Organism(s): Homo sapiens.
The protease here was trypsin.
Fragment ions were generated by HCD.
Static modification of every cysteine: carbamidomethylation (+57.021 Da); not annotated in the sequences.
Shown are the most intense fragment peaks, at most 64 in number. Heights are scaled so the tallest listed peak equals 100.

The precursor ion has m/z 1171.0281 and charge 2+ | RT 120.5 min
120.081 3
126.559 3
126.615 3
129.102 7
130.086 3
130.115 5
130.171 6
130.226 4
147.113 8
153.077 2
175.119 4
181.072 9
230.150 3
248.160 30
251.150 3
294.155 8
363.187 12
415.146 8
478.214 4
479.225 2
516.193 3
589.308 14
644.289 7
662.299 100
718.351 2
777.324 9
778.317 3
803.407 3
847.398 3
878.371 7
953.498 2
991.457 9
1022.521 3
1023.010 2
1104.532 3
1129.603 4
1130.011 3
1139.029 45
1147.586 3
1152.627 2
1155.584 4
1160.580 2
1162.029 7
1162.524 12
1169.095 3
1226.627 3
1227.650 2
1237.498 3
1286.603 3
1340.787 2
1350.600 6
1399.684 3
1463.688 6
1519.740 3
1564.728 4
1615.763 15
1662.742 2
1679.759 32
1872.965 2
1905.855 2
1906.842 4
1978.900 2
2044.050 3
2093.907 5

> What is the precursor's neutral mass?
From (m/z − 1.00728) × 2 we get 2340.042 Da.

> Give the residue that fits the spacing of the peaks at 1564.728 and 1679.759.
The gap amounts to 115.031; the matching residue is aspartate (D) at residue mass 115.027.

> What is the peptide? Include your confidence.
RGLFDEEM(ox)NEILTDPSDDTK, probability 0.99

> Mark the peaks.
y(1)+ at 147.11, y(2)+ at 248.16, y(3)+ at 363.19, y(4)+ at 478.21, y(6)+ at 662.30, y(7)+ at 777.32, y(8)+ at 878.37, y(9)+ at 991.46, y(10)+ at 1104.53, b(5)+ at 589.31, b(6)+ at 718.35, b(7)+ at 847.40, b(11)+ at 1350.60, b(12)+ at 1463.69, b(13)+ at 1564.73, b(14)+ at 1679.76, b(18)+ at 2093.91, y(1)-H2O+ at 129.10, y(1)-NH3+ at 130.09, y(2)-H2O+ at 230.15, y(6)-H2O+ at 644.29, b(11)-CH4SO+ at 1286.60, b(12)-CH4SO+ at 1399.68, b(14)-CH4SO+ at 1615.76, b(14)-NH3+ at 1662.74, prec-CH4SO++ at 1139.03, prec-H2O++ at 1162.03, prec-NH3++ at 1162.52, DPSD internal at 415.15, PSDDT internal at 516.19, imm F at 120.08

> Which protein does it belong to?
Plectin (PLEC, Q15149), residues 4206 to 4225.

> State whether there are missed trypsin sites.
1 in total, after R1.

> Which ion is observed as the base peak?
Ion: y(6)+. m/z: 662.299. Corresponds to the last 6 residues (PSDDTK), charge 1+.